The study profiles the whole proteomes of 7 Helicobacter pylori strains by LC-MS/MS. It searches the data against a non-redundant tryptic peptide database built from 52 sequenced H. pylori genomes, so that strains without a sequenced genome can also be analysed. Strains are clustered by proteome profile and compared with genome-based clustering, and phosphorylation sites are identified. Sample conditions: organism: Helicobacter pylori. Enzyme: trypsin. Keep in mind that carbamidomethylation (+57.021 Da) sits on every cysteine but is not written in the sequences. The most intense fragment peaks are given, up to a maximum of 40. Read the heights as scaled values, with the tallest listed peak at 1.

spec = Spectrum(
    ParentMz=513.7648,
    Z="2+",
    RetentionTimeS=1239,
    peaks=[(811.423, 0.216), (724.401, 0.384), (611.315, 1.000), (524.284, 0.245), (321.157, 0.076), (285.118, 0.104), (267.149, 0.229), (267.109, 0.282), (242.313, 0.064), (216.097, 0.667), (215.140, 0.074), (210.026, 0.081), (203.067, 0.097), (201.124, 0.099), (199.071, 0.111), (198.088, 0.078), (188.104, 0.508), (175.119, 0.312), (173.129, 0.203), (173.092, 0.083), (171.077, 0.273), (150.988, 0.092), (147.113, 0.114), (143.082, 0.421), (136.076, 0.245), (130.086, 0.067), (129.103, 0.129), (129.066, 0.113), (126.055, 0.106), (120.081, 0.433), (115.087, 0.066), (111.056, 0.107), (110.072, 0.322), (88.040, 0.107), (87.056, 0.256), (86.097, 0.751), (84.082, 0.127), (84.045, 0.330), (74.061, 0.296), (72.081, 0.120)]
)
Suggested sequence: NTSISSVYR
Confidence in the match: secure
PTMs: none
Molecular formula: C43H71N13O16
Monoisotopic mass: 1025.5142 Da
Error: +0.9 ppm
Intensity explained: 60%
Bond coverage: 5 of 8
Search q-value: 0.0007
Protein match: Ferric uptake regulation protein (fur, O25671)
Location: 58-66
Species: Helicobacter pylori
Residues the ladder does not order: N1-T2, S6-Y8
Annotation: {"imm(V)": 72.081, "imm(T)": 74.061, "imm(L/I)": 86.097, "a1": 87.056, "imm(Y)": 136.076, "int. SI-CO": 173.129, "y1": 175.119, "a2": 188.104, "b2-H2O": 198.088, "b2-NH3": 199.071, "int. SI": 201.124, "b2": 216.097, "b3-H2O": 285.118, "y2-NH3": 321.157, "y4": 524.284, "y5": 611.315, "y6": 724.401, "y7": 811.423}